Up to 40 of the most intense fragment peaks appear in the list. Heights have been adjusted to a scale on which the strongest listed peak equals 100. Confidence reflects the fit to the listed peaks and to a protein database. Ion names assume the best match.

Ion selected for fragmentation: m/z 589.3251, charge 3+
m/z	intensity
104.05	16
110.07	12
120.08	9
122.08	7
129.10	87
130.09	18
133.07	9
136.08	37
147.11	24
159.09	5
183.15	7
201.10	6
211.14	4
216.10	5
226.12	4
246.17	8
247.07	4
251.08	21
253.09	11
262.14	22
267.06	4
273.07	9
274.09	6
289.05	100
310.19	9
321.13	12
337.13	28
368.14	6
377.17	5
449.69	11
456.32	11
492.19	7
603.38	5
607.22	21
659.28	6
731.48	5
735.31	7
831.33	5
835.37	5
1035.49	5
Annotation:
- immonium F, 120.08
- y1-H2O, 129.10
- y1-NH3, 130.09
- immonium Y, 136.08
- y1, 147.11
- b2, 216.10
- y4, 456.32
- y5, 603.38
- y6, 731.48
- b7, 835.37
- b9, 1035.49
Candidates, best first: {"TNQYRGDSIKFPIVK": 0.90}
Modified residues: none; Molecular formula: C80H128N22O23; Monoisotopic mass: 1764.9523 Da; Error: +0.7 ppm; Matched intensity: 36%; Observed mass: 1764.953 Da

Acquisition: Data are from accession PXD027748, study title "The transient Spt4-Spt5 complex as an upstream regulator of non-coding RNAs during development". The sample was prepared from Paramecium tetraurelia. The sample: material: whole-cell extract; time: beginning of sexual cycle (meiosis); medium: WGP medium, then starved; extract: anti-FLAG immunoprecipitate. Enzyme used for proteolysis: trypsin. Tandem mass spectra were obtained on Q Exactive.